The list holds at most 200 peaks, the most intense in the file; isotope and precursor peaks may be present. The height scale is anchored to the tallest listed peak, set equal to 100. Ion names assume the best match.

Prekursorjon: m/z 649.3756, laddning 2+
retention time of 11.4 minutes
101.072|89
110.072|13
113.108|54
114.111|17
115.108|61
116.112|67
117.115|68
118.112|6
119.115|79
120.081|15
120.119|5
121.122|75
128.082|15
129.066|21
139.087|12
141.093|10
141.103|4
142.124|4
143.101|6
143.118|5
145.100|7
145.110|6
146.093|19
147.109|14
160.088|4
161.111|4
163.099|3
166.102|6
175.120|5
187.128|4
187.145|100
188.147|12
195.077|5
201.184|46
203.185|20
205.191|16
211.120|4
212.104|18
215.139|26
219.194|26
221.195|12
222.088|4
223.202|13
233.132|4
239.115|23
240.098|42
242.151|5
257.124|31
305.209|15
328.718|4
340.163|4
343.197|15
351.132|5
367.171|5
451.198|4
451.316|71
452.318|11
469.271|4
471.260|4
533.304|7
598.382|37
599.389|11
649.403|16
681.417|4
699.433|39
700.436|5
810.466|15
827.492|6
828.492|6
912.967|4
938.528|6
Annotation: 451.316 = y1; 598.382 = y2; 699.433 = y3; 827.492 = y4; 215.139 = b2; 343.197 = b3; 471.260 = b4; 681.417 = y3-H2O; 810.466 = y4-NH3; 938.528 = y5-NH3; 469.271 = y5-H2O^2; 533.304 = y6-H2O^2; 187.145 = a2; 101.072 = immonium Q; 113.108 = reporter; 114.111 = reporter; 115.108 = reporter; 116.112 = reporter; 117.115 = reporter; 118.112 = reporter; 119.115 = reporter; 120.119 = reporter; 121.122 = reporter; 188.147 = a2 M+1; 452.318 = y1 M+1; 599.389 = y2 M+1; 700.436 = y3 M+1; 828.492 = y4 M+1
ID: TLQQQTFK(itraq8) [firm]
Modified residues: an iTRAQ 8-plex tag on K8 | Cleavages seen: 6 of 7 | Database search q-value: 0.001 | Protein: Calreticulin (A0A3T0QHM0) | Position in protein: 804-811 | Protein's organism: Ctenopharyngodon idella | Measured neutral mass: 1296.737 Da | Residues the ladder does not order: T1-L2

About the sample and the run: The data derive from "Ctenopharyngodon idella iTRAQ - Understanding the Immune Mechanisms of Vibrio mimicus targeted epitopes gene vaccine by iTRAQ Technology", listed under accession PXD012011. The sample comes from Ctenopharyngodon idella. Peptides were generated by digestion with trypsin. The peptides were measured on Q Exactive.